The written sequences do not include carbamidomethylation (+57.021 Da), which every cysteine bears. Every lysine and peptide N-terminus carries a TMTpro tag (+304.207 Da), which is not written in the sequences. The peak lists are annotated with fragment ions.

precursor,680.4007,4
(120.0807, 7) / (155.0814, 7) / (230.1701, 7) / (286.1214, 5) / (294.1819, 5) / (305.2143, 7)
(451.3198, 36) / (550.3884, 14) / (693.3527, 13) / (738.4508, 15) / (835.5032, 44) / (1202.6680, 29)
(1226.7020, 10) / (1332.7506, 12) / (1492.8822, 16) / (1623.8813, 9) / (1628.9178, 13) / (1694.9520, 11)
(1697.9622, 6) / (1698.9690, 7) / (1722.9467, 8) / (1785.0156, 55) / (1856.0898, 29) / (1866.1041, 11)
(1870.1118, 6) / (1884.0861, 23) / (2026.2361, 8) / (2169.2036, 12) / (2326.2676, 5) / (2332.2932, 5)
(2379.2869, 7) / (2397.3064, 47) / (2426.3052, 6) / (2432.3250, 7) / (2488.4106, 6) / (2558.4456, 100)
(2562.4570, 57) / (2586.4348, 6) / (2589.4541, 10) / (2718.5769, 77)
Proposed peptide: no confident match

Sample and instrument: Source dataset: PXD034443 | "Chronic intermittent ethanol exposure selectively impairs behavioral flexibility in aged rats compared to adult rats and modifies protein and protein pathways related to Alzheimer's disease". Biological source: Rattus norvegicus. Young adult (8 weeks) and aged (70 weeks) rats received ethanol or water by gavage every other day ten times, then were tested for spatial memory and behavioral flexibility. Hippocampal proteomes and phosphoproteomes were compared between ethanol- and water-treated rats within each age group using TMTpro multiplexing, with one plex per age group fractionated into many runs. Protease used: trypsin. Measured on Q Exactive HF.